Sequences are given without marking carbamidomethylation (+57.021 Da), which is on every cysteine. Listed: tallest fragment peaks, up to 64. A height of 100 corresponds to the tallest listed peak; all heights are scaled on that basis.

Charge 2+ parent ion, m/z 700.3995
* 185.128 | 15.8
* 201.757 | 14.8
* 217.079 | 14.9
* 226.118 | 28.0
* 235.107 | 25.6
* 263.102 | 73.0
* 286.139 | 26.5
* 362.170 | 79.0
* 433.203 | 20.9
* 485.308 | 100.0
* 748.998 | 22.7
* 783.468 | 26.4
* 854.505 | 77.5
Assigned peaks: internal AI = 185.13 | internal PQ = 226.12 | a2 = 235.11 | b2 = 263.10 | internal DVA = 286.14 | b3 = 362.17 | b4 = 433.20 | y4 = 485.31 | y7 = 783.47 | y8 = 854.51
Top candidate: FDVAIAALNPQIK, 99%
Elemental formula: C65H106N16O18
Calculated monoisotopic mass: 1398.7871 Da
Mass error: -1.9 ppm
Explained intensity: 90%
Cleavages seen: 6 of 12
Order not shown by the fragments: F1-D2, A7-N9, P10-K13

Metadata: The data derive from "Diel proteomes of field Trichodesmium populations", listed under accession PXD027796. Sample details: organism: Trichodesmium; material: colonies of mixed morphology; setting: open ocean surface, subtropical Atlantic; extract: SDS protein extract, tryptic digest. Protease for the digest: trypsin. Instrument for these spectra: Q Exactive HF.